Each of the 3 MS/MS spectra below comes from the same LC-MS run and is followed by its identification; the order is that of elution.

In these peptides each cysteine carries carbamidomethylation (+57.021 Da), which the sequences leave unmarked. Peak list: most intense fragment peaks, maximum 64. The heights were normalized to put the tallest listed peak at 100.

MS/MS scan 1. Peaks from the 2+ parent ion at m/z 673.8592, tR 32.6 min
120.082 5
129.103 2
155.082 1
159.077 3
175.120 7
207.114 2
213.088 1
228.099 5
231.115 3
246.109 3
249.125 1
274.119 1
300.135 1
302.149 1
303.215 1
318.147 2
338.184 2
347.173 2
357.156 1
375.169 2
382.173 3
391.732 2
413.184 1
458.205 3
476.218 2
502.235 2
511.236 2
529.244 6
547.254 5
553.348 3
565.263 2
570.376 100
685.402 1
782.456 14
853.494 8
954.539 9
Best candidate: TGSFTAPDPGLKR
Confidence: 0.99
Labelled peaks:
- y5, 570.376
- y7, 782.456
- y9, 954.539
- y8, 853.494
- y1, 175.120
- Imm-F, 120.082
- b6-H2O, 547.254
- b3-H2O, 228.099
- b2, 159.077
- b3, 246.109
- y5-NH3, 553.348
- internal-FT-H2O, 231.115
- b4-H2O, 375.169
- b5-H2O, 476.218
- y7(2+), 391.732
- b6, 565.263
- y6, 685.402
- internal-PD, 213.088
- internal-FT, 249.125
- internal-PG, 155.082
- y2, 303.215

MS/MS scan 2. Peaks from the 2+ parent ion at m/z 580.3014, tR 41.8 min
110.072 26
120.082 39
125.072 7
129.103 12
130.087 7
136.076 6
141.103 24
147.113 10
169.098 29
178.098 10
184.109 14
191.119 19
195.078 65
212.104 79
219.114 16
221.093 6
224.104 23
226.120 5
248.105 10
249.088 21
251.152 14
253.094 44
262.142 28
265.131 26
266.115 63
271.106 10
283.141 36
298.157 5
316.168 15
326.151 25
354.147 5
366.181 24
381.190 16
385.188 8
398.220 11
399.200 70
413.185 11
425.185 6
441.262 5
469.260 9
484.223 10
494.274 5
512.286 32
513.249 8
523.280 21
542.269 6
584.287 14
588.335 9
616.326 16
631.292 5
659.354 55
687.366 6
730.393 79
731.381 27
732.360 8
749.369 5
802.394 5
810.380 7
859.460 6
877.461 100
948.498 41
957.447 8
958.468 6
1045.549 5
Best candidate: NPAFAFLHDK
Confidence: 0.99
Labelled peaks:
- y7, 877.461
- y6, 730.393
- b2, 212.104
- y3, 399.200
- b2-NH3, 195.078
- b3-NH3, 266.115
- y5, 659.354
- internal-HD, 253.094
- y8, 948.498
- Imm-F, 120.082
- b3, 283.141
- y4, 512.286
- internal-PA, 169.098
- y2, 262.142
- b3-H2O, 265.131
- Imm-H, 110.072
- internal-FAF, 366.181
- internal-PA-CO, 141.103
- y9(2+), 523.280
- internal-AF-CO, 191.119
- internal-AF, 219.114
- y3-H2O, 381.190
- internal-PAF, 316.168
- internal-LH, 251.152
- a2, 184.109
- y1-H2O, 129.103
- b4-NH3, 413.185
- internal-FLH, 398.220
- b5-NH3, 484.223
- y1, 147.113
- internal-AFLH, 469.260
- internal-FLHD, 513.249
- y1-NH3, 130.087
- b6-NH3, 631.292
- y4-H2O, 494.274
- y9, 1045.549

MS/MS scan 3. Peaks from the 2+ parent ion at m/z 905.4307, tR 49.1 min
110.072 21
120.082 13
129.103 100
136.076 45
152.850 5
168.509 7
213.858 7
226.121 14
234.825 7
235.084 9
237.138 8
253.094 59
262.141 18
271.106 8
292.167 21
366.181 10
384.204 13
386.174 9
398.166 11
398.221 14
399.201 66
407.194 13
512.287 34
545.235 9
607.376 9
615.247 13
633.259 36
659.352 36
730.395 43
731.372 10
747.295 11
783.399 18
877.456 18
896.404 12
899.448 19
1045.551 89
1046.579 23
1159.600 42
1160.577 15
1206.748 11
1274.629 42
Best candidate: EDYKDNPAFAFLHDK
Confidence: 0.99
Labelled peaks:
- y1-H2O, 129.103
- y9, 1045.551
- y3, 399.201
- internal-HD, 253.094
- Imm-Y, 136.076
- y6, 730.395
- y10, 1159.600
- y11, 1274.629
- y5, 659.352
- b5-H2O, 633.259
- y4, 512.287
- Imm-H, 110.072
- internal-YK, 292.167
- y7, 877.456
- y2, 262.141
- y13(2+), 783.399
- internal-FLH, 398.221
- internal-DYK, 407.194
- Imm-F, 120.082
- b6-H2O, 747.295
- internal-FAF, 366.181

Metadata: This one is from Homo sapiens. The peptide ions were fragmented by HCD.